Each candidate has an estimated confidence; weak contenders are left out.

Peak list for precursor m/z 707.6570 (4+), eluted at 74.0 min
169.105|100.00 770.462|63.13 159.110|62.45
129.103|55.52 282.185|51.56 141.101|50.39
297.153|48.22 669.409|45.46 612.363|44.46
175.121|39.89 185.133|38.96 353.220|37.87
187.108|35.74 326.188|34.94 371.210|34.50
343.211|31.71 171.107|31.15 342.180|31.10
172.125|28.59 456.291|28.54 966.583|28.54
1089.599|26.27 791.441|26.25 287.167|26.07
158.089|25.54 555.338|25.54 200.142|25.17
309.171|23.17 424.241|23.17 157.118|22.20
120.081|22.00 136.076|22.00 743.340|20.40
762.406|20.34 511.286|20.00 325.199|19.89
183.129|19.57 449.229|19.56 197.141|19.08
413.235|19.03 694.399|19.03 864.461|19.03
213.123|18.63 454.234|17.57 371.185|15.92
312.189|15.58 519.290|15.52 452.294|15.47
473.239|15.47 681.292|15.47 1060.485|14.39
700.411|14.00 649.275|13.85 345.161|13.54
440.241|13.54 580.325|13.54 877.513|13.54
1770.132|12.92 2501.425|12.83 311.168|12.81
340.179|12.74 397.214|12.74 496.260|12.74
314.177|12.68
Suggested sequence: SVAPALAVGNAVVIKPASDTPVTGGVIPAR [60%] / another sequence or form [40%]
Measured neutral mass: 2826.599 Da
Annotation: 175.121 [y1], 187.108 [b2], 282.185 [PAL internal], 325.199 [y3-H2O], 326.188 [y3-NH3], 342.180 [AVGN internal], 343.211 [y3], 353.220 [APAL internal], 456.291 [y4], 669.409 [y7], 770.462 [y8], 966.583 [y10]

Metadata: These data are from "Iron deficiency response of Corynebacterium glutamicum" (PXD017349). This one is from Corynebacterium glutamicum ATCC 13032. The sample: strain: ATCC 13032; genotype: wild type; material: cells; medium: glucose minimal medium; time: late exponential phase; treatment: regular iron; dose: 36 µM iron. Proteolytic enzyme: trypsin. Analysis was carried out on TripleTOF 6600.